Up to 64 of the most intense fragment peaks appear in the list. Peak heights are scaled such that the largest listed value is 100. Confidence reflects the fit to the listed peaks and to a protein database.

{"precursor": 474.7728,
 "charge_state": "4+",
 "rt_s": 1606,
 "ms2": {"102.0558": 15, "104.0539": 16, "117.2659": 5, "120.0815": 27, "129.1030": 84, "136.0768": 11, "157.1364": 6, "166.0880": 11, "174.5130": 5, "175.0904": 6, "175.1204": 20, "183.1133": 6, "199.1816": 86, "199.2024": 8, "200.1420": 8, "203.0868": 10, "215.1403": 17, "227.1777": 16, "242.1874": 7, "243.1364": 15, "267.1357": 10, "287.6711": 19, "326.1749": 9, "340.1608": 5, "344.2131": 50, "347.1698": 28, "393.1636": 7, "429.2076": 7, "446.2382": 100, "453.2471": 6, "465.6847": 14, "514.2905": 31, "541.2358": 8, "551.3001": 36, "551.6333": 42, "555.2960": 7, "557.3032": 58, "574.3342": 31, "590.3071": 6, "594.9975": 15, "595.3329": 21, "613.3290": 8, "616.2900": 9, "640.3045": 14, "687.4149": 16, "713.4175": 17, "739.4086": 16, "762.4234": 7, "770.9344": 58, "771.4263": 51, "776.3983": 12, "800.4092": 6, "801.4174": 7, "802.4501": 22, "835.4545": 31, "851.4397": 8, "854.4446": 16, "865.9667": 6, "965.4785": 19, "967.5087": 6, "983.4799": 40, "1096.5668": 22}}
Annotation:
  175.1204 y1 +R
  347.1698 y3 +GD
  446.2382 y4 +V
  574.3342 y5 +K
  287.6711 y5²⁺
  687.4149 y6 +L
  344.2131 y6²⁺
  802.4501 y7 +D
  713.4175 y13²⁺
  770.9344 y14²⁺ +N(+0.98)
  514.2905 y14³⁺
  835.4545 y15²⁺ +E
  557.3032 y15³⁺
  594.9975 y16³⁺ +L
  227.1777 b2 +LL
  429.2076 y4-NH3
  762.4234 y14-NH3²⁺
  199.1816 a2
  215.1403 internal LE-CO
  242.1874 internal LK
  243.1364 internal LE
  326.1749 internal PID
  102.0558 Imm-E
  595.3329 y16³⁺ isotope
Putative peptide: LLEN(+0.98)GTRVPIDLKVGDR [confident]
Elemental formula: C82H142N24O27
Monoisotopic mass: 1895.0476 Da
Mass error: +7.6 ppm
Matched intensity: 54%
Bond coverage: 10 of 16
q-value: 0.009
Precursor neutral mass: 1895.062 Da
Order taken from the database: G5-I10, G15-D16

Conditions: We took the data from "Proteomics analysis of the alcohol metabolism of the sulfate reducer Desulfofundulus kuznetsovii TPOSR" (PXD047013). The biological source of the sample is Desulfofundulus sp. TPOSR. Conditions of this sample: strain: TPOSR (DSM 110707); genome: GCF_011393055.1; material: cells; treatment: methanol (20 mM) as electron donor; time: mid-exponential phase. The digesting enzyme was trypsin. Precursors were fragmented using HCD; instrument: Orbitrap Exploris 480.